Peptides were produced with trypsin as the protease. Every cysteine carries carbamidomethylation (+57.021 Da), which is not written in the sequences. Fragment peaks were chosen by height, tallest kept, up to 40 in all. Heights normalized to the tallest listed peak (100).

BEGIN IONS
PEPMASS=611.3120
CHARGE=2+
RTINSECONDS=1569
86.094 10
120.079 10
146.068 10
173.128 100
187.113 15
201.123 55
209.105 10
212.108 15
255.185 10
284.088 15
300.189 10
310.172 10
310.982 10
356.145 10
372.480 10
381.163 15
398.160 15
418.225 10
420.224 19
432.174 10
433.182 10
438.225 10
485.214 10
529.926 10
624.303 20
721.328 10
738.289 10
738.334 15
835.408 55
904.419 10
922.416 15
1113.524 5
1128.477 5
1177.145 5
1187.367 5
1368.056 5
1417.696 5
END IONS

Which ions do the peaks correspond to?
310.172 (y2), 438.225 (y3), 624.303 (y5), 738.334 (y6), 835.408 (y7), 922.416 (y8), 201.123 (b2), 300.189 (b3), 420.224 (y3-H2O), 721.328 (y6-NH3), 904.419 (y8-H2O), 173.128 (a2), 398.160 (internal PNGE), 86.094 (immonium L/I)

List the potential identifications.
SLVSPNGEQYK
Est. probability: 99%